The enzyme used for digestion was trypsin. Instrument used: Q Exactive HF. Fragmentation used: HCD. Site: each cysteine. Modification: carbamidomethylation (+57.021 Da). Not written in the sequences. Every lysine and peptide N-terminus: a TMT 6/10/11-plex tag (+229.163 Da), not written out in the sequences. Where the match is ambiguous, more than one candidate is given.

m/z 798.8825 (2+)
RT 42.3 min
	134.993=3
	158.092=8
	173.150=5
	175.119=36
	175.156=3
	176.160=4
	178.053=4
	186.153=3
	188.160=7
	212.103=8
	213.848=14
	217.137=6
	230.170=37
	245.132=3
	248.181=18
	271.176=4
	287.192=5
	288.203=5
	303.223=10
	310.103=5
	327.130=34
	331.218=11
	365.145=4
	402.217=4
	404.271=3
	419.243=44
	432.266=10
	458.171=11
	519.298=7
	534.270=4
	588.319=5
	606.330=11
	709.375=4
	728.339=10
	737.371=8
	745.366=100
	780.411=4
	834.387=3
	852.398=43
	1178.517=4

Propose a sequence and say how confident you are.
1. TTSSMDPNDMLR [99%]

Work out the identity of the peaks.
745.366 → y6+
419.243 → y3+
852.398 → b6+
230.170 → intact tag
175.119 → y1+
327.130 → internal DPN
458.171 → internal MDPN
331.218 → b1+
606.330 → b4+
303.223 → a1+
432.266 → b2+
728.339 → y6-NH3+
737.371 → b5+
212.103 → internal PN
158.092 → y1-NH3+
519.298 → b3+
217.137 → internal ML-CO
588.319 → b4-H2O+
288.203 → y2+
271.176 → y2-NH3+
1178.517 → b9+
709.375 → a5+
402.217 → y3-NH3+
534.270 → y4+
404.271 → a2+
834.387 → b6-H2O+
245.132 → internal ML

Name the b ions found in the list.
b1, b2, b3, b4, b5, b6 and b9.

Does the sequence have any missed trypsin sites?
It has none.

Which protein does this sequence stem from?
Serine/threonine-protein kinase MARK1 (Mark1, Q8VHJ5), residues 708 to 719.

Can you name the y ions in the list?
y1, y2, y3, y4 and y6.